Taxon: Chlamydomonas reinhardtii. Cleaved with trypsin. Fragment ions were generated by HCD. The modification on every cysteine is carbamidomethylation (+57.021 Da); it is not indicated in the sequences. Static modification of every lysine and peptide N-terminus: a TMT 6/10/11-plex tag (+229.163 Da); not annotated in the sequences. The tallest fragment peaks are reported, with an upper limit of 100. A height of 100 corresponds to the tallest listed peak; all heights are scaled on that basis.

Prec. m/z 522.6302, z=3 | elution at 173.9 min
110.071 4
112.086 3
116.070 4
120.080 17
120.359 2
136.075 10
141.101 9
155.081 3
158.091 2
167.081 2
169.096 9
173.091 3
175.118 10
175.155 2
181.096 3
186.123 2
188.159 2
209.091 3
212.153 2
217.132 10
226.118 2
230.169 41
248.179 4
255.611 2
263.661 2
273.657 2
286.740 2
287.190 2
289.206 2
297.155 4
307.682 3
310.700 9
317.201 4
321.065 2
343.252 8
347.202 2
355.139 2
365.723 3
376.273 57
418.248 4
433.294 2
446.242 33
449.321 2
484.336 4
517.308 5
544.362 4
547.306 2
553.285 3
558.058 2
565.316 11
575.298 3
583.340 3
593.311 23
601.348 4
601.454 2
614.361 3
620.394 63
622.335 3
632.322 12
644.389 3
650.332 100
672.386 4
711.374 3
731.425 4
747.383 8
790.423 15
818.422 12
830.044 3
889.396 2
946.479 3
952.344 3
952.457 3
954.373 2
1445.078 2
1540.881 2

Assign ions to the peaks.
b4 650.33
y3 620.39
y1 376.27
intact tag 230.17
b2 446.24
b3 593.31
immonium F 120.08
a6 790.42
b4-H2O 632.32
b6 818.42
a3 565.32
y3(2+) 310.70
int PA-CO 141.10
int PA 169.10
b5 747.38
a2 418.25
y4-NH3 731.43
int PAQ 297.16
b1 317.20
b3-H2O 575.30
int GP 155.08
a4 622.34
b7 946.48
int QP 226.12
a1 289.21

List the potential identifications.
SEFGPAQPFK
Est. probability: 0.99

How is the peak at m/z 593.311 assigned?
The ion b3 accounts for m/z 593.311: the first 3 residues (SEF), charge 1+.

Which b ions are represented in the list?
b1, b2, b3, b4, b5, b6 and b7.

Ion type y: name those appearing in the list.
y1 and y3.

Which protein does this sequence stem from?
Adenosylhomocysteinase (CHLRE_03g204250v5, A8IXE0), residues 43 to 52.